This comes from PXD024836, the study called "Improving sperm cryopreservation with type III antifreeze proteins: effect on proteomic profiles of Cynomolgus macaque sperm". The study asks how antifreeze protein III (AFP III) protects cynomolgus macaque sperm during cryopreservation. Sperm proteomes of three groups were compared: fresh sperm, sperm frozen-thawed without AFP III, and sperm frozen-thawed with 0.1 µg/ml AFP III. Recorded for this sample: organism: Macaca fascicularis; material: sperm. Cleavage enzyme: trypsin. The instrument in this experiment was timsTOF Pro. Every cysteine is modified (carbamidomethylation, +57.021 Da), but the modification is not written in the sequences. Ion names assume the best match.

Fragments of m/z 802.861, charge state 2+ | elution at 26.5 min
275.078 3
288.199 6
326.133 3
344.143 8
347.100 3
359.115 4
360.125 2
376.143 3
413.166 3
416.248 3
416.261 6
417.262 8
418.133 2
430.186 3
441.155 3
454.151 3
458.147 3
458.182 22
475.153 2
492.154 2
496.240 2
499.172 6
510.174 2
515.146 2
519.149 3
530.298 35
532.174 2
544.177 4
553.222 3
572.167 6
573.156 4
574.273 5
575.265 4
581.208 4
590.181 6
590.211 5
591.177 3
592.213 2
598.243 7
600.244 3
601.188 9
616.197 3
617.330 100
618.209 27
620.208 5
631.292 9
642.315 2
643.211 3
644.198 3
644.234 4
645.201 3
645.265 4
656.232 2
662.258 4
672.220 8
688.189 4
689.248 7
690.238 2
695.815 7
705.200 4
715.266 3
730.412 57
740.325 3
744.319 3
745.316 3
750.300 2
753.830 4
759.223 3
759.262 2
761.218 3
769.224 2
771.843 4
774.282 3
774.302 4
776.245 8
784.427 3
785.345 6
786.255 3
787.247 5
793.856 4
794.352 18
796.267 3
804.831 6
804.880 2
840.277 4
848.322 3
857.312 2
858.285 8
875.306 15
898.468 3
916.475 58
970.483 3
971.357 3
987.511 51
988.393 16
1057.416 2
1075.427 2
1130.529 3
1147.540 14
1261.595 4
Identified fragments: 288.199 (y2 +LR); 416.261 (y3 +Q); 530.298 (y4 +N); 617.330 (y5 +S); 730.412 (y6 +L); 916.475 (y8 +DA); 987.511 (y9 +A); 1147.540 (y10 +C); 574.273 (y10 2+); 631.292 (y11 2+ +N); 695.815 (y12 2+ +E); 344.143 (b3 +VDE); 458.182 (b4 +N); 618.209 (b5 +C); 689.248 (b6 +A); 875.306 (b8 +DA); 988.393 (b9 +L); 1075.427 (b10 +S); 784.427 (y7-NH3); 898.468 (y8-H2O); 970.483 (y9-NH3); 744.319 (y13-H2O 2+); 326.133 (b3-H2O); 441.155 (b4-NH3); 601.188 (b5-NH3); 672.220 (b6-NH3); 786.255 (b7-H2O); 787.247 (b7-NH3); 858.285 (b8-NH3); 971.357 (b9-NH3); 1057.416 (b10-H2O); 430.186 (a4); 793.856 (precursor-H2O 2+); 794.352 (precursor-NH3 2+); 275.078 (internal NC); 347.100 (internal CAD); 359.115 (internal DEN); 418.133 (internal CADA); 475.153 (internal ENCA)
Candidate: VDENCADALSNQLR
Assignment confidence: 0.99
Theoretical neutral mass: 1603.7260 Da; Matched intensity: 72%; Cleavages seen: 10 of 13; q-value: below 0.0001